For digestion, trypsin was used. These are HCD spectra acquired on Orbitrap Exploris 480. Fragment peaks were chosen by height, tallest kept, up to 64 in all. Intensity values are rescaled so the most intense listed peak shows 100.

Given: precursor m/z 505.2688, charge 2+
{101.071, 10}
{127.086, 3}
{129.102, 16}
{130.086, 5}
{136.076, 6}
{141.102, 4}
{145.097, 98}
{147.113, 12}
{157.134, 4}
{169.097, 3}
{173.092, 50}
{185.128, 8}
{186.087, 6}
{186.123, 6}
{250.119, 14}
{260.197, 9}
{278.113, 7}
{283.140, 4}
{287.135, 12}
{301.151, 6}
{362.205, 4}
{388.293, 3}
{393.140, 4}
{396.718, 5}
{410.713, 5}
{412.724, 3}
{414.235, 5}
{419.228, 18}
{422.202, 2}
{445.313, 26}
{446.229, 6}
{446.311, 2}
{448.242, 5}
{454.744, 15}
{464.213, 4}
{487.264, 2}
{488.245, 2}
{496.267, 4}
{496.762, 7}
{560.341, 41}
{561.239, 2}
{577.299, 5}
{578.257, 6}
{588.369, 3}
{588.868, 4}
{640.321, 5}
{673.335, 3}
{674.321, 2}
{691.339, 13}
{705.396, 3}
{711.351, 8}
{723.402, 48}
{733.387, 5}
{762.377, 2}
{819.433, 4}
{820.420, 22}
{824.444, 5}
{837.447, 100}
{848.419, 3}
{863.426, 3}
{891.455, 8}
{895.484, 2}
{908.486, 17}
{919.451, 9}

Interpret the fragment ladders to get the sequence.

Since the precursor at m/z 505.2688 has charge 2+, its neutral mass is 1008.523 Da.

y-ion series, C-terminus onward, starting at 19.018 (water plus a proton):
y1 147.113: +128.095 = K
y2 260.197: +113.084 = L/I
y3 388.293: +128.096 = K
y4 445.313: +57.020 = G
y5 560.341: +115.028 = D
y6 723.402: +163.061 = Y
y7 837.447: +114.045 = N
y8 908.486: +71.039 = A
MH+ minus the last y ion: 101.04 = T

From a start of one proton (1.007), the b ions read from the N-terminal end:
b2 173.092: +172.085 = perhaps A + T (order unknown)
b3 287.135: +114.043 = N
b? 863.426: +576.291 = unidentified residues
Last b -> MH+ - H2O (whole peptide): 128.09 = K

Peptide match TANYDGKLK; calc. mass 1008.524 Da. Note that the steps do not separate L from I.

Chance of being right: 99%
Peak identities: 129.102 is y1-H2O | 130.086 is y1-NH3 | 136.076 is imm. Y | 145.097 is a2 | 147.113 is y1 | 173.092 is b2 | 186.087 is internal AN | 186.123 is internal GK | 250.119 is internal NY-CO | 260.197 is y2 | 278.113 is internal NY | 287.135 is b3 | 301.151 is internal DGK | 362.205 is y6^2 | 388.293 is y3 | 393.140 is internal NYD | 410.713 is y7-NH3^2 | 414.235 is internal DGKL | 419.228 is y7^2 | 445.313 is y4 | 446.229 is y8-NH3^2 | 454.744 is y8^2 | 464.213 is internal YDGK | 496.267 is p-H2O^2 | 496.762 is p-NH3^2 | 560.341 is y5 | 705.396 is y6-H2O | 723.402 is y6 | 819.433 is y7-H2O | 820.420 is y7-NH3 | 837.447 is y7 | 863.426 is b8 | 891.455 is y8-NH3 | 908.486 is y8